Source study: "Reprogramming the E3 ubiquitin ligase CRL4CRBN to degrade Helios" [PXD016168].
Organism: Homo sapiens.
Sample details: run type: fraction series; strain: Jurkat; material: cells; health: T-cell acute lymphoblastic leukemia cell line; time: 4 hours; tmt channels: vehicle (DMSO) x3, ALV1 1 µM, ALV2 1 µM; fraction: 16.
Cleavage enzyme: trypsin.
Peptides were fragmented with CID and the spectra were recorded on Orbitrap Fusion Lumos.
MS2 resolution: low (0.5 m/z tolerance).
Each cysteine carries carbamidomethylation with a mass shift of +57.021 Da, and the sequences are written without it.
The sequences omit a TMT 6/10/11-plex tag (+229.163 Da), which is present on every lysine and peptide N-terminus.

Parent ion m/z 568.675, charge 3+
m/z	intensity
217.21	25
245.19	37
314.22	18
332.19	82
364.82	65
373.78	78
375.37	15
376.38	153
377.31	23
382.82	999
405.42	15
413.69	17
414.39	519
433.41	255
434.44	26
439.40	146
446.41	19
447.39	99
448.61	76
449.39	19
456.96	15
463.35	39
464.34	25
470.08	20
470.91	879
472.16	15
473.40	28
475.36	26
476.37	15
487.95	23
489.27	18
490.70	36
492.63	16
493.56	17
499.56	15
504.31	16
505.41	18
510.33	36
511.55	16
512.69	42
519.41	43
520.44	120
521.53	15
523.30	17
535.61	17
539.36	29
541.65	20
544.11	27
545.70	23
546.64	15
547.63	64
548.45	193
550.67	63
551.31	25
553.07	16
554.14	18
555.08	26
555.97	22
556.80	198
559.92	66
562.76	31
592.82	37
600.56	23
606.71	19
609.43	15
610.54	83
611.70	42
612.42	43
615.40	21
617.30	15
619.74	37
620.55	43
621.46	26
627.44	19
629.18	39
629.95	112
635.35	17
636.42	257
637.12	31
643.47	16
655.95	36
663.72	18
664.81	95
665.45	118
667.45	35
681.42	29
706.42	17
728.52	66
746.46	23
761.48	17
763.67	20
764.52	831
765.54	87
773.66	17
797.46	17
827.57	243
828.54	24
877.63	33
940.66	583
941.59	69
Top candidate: GEAQLVIPFSGK [99%]
Modifications: only the fixed ones | Elemental formula: C73[13C]8H132N16[15N]2O21 | Calculated mass: 1703.0024 Da | Explained intensity: 66% | Bonds covered: 8 of 11 | Order not fixed by the main ion series: G1-Q4
Labelled peaks: 376.38: y1 | 377.31: y1 13C | 382.82: y5²⁺ | 414.39: b6²⁺ | 433.41: y2 | 434.44: y2 13C | 439.40: y6²⁺ | 470.91: b7²⁺ | 519.41: b8²⁺ | 520.44: y3 | 521.53: y3 13C | 615.40: b4 | 636.42: b10²⁺ | 664.81: b11²⁺ | 667.45: y4 | 728.52: b5 | 764.52: y5 | 765.54: y5 13C | 827.57: b6 | 828.54: b6 13C | 877.63: y6 | 940.66: b7 | 941.59: b7 13C